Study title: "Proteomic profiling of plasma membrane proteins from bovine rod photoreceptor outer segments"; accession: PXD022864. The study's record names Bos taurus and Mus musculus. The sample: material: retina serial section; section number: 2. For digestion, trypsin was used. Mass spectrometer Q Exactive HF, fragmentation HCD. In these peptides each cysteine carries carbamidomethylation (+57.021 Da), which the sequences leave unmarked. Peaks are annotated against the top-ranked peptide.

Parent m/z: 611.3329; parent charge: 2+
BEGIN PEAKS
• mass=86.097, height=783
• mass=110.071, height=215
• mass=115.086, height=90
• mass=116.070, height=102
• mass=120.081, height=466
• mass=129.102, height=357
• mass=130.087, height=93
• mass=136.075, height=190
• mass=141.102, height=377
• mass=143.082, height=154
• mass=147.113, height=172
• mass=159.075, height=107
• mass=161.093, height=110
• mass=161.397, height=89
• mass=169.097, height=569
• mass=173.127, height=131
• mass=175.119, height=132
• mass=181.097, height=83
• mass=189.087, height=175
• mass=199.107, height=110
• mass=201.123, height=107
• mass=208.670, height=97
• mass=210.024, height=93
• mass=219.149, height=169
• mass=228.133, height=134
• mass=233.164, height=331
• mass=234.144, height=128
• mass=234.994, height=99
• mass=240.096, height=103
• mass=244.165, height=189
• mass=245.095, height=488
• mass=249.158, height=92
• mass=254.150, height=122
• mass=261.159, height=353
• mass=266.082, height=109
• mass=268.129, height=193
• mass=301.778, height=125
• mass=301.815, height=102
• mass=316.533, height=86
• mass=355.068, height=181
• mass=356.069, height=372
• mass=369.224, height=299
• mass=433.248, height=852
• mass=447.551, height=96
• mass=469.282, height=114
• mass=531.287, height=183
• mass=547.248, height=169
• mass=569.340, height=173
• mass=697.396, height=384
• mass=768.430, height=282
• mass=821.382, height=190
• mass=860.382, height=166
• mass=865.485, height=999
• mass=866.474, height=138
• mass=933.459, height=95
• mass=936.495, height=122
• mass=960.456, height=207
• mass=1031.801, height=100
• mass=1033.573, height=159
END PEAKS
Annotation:
y9	865.49
y9 2+	433.25
y7	697.40
y3	369.22
y8	768.43
b3-H2O	268.13
b2	189.09
y5	569.34
y11	1033.57
y1	175.12
a2	161.09
Rank 1: STPAPAGATVPPR (99%)
Formula: C53H88N16O17
Calculated monoisotopic mass: 1220.6513 Da
Mass error: -0.1 ppm
Matched intensity: 29%
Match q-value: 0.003
Measured neutral mass: 1220.651 Da
Termini: one end was not made by the enzyme
Order not fixed by the main ion series: S1-T2, P3-A4, G7-A8, T9-V10